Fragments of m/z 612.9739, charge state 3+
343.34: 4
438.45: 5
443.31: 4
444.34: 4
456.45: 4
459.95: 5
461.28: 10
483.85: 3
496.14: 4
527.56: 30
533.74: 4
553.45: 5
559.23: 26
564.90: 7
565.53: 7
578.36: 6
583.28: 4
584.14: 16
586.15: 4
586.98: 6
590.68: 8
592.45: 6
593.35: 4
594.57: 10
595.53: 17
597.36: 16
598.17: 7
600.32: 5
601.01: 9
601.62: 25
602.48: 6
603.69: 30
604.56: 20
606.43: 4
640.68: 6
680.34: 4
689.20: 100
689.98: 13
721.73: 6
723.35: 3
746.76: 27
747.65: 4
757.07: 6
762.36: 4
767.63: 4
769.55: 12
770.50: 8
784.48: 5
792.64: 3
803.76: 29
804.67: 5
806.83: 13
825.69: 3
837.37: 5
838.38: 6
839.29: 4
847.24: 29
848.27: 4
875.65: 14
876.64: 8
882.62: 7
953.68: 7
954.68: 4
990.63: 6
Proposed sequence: SGSNDPLISNEVHGSPVK
Probability correct: 99%
Precursor mass error: -0.8 ppm
Neutral mass: 1835.900 Da
Stretches of unproven order: P6-I8, N10-E11, V12-S15, P16-K18
Peak labels:
mz,ion
343.34,y3
461.28,b5
483.85,y9 2+
527.56,y10 2+
584.14,y11 2+ or y17 3+
689.20,y13 2+
723.35,y7
746.76,y14 2+
784.48,b8
803.76,y15 2+
847.24,y16 2+
875.65,y17 2+

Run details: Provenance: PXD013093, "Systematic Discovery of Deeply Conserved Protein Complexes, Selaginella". Source species: Selaginella moellendorffii. The sample: run type: fraction series; material: green tissue; extract: native protein extract, size exclusion chromatography; fraction: SEC fraction 26. The protease here was trypsin. The mass spectrometer was Orbitrap Fusion Lumos. The fragment scans are low resolution (about ±0.5 m/z).